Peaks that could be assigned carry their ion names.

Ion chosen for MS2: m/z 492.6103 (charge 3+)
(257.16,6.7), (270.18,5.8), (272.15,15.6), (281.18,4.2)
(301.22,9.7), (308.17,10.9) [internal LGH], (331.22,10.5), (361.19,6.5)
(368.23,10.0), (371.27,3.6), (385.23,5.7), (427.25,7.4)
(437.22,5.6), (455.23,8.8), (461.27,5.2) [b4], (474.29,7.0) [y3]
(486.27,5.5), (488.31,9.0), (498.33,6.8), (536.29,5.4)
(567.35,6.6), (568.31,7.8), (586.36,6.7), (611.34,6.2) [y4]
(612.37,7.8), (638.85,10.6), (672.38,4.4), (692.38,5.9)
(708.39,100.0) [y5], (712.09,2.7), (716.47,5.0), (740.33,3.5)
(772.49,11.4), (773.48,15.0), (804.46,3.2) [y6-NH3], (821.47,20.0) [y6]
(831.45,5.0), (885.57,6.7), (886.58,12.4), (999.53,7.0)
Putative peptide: SLFLGHIPHIWR, probability 90%
Elemental formula: C72H106N20O14; Precursor mass error: -7.2 ppm; Matched intensity: 38%; Protein match: Dynein, axonemal, heavy chain 10 (Dnah10, D3YYQ8); Protein positions: 4396-4407; Species: Mus musculus; Neutral mass: 1474.809 Da; Stretches of unproven order: S1-L4, G5-H6, I10-R12

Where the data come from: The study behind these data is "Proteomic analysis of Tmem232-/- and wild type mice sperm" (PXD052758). The sample is from Mus musculus. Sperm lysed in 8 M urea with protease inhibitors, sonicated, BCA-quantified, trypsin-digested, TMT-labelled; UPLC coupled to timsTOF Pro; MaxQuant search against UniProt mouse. Sample conditions: material: sperm from caudal epididymis; time: 8 weeks old; multiplexed genotypes: Tmem232 knockout and wild type. Peptides were generated by digestion with trypsin. Acquisition was done on timsTOF Pro. Note that fragments of known charge are reported as if singly charged.